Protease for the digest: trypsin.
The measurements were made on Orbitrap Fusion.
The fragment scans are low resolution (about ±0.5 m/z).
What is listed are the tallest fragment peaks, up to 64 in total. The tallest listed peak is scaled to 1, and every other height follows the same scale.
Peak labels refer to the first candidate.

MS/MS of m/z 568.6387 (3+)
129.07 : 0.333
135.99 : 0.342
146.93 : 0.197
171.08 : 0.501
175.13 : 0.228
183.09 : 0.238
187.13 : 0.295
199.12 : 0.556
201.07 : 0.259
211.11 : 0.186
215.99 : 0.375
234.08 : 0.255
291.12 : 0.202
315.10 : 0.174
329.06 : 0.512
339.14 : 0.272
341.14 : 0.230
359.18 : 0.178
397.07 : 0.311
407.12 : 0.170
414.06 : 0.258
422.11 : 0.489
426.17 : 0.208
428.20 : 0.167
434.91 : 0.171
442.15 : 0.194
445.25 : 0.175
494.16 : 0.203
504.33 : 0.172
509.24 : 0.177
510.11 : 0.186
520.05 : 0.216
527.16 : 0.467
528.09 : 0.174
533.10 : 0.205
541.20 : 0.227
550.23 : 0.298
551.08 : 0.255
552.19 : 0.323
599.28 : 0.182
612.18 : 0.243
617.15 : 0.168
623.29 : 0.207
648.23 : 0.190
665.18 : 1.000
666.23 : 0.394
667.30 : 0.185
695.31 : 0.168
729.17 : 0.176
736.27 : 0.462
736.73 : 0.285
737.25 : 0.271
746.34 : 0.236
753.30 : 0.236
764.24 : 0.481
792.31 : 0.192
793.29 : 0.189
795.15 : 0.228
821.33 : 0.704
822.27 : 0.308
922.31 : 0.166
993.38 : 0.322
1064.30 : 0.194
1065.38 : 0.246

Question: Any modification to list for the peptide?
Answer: No modifications to list.

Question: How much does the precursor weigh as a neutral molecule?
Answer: Subtract 1.00728 from the m/z and multiply the result by 3: 1702.894 Da.

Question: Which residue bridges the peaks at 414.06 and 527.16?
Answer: The residue mass of leucine or isoleucine (L/I) is 113.08, which matches the gap of 113.10.

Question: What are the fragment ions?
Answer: y1 (146.93) | y2 (234.08) | y3 (291.12) | y4 (422.11) | y5 (550.23) | y6 (665.18) | y7 (764.24) | y8 (821.33) | y9 (922.31) | y10 (993.38) | y11 (1064.30) | y15++ (753.30) | b2 (199.12) | b4 (414.06) | b5 (527.16) | b9++ (442.15) | b15++ (736.27) | y1-H2O (129.07) | y6-NH3 (648.23) | b5-H2O (509.24) | b6-NH3 (623.29) | a2 (171.08) | y11++ or y5-NH3 (533.10) | b5 M+1 (528.09) | y6 M+1 (666.23) | y8 M+1 (822.27)

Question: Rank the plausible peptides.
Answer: VVTNLLAATGVDQMGSK, probability 99%